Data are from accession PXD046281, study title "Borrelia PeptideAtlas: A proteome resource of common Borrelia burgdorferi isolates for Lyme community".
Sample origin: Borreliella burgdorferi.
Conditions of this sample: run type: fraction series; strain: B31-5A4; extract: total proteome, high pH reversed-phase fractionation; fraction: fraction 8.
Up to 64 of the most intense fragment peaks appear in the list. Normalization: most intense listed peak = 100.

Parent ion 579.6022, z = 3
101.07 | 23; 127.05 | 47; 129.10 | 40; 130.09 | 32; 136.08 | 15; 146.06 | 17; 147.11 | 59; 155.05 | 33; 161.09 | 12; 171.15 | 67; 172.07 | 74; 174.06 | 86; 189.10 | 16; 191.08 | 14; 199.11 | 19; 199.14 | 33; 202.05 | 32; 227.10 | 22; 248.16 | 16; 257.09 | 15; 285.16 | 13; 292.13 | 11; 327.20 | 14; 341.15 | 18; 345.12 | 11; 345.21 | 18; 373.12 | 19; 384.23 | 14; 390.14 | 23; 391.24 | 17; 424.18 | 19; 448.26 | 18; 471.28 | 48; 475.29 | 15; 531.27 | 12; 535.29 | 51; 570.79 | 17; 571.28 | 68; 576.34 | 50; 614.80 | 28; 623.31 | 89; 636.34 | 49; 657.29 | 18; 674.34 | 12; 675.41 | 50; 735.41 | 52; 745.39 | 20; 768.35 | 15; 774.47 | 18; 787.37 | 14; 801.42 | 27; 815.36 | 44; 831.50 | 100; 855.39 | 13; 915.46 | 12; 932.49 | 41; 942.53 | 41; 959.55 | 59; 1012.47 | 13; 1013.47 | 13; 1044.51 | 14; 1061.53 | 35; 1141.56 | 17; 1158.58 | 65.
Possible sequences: unknown